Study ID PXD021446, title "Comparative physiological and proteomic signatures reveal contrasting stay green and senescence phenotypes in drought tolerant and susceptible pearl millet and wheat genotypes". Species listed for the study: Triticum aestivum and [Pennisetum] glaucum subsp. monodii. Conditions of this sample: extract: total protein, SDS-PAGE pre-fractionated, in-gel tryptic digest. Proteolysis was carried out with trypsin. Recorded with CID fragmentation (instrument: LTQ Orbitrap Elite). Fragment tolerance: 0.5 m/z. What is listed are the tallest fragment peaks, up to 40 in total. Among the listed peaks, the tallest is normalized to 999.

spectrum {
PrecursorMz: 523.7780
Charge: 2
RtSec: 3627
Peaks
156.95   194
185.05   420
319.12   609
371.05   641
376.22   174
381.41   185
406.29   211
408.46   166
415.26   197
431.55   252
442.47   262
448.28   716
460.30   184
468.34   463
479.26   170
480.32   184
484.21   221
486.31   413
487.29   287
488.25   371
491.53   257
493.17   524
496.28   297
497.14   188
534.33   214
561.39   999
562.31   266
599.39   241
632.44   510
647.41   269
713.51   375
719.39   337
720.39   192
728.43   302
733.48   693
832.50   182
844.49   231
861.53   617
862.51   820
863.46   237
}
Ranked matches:
1) ALETALEGSR - 0.99
Calculated mass: 1045.5404 Da
Precursor mass error: +1.0 ppm
Explained intensity: 53%
Bond coverage: 7 of 9
Residues whose order the peaks leave open: G8-R10
Interpreted peaks: 561.39 = y5, 862.51 = y8, 448.28 = y4, 733.48 = y7, 319.12 = y3, 632.44 = y6, 468.34 = b5-H2O, 185.05 = b2, 486.31 = b5, 488.25 = y9++, 728.43 = b7, 562.31 = y5 13C, 599.39 = b6, 863.46 = y8 13C, 844.49 = y8-H2O or a9, 415.26 = b4